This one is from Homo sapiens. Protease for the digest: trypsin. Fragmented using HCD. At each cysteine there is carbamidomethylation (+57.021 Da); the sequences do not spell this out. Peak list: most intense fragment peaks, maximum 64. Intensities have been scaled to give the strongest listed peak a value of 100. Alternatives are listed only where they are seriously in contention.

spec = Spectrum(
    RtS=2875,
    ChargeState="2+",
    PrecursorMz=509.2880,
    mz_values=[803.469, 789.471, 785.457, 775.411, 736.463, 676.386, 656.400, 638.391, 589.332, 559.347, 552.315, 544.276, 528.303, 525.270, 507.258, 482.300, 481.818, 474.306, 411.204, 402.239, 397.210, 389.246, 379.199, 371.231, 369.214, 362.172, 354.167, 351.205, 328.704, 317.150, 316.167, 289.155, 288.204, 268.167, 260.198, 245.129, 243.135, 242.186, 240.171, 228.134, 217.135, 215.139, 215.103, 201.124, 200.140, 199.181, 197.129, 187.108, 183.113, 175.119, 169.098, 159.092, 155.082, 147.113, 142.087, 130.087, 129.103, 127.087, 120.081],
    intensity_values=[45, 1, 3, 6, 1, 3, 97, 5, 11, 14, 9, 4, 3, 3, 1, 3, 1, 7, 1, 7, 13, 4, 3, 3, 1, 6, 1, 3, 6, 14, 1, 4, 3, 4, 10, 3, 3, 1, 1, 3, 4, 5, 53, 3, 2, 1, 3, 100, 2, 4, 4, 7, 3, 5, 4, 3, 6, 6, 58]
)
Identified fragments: imm(F) 120.081; int PG-CO 127.087; y1-H2O 129.103; y1-NH3 130.087; y1 147.113; int PG 155.082; a2 187.108; b2 215.103; int IE-CO 215.139; int FP-CO 217.135; y2-H2O 242.186; int IE 243.135; int FP 245.129; y2 260.198; int PGI 268.167; y6++ 328.704; b3 362.172; y3-H2O 371.231; int PGIE 397.210; y7++ 402.239; y5 559.347; y6-H2O 638.391; y6 656.400; y7-H2O 785.457; y7 803.469
Sequence: DVFPGIELK, 90%
Theoretical neutral mass: 1016.5542 Da; Matched intensity: 79%; Cleavages seen: 5 of 8; Taxon: Homo sapiens; Order not fixed by the main ion series: D1-V2, G5-E7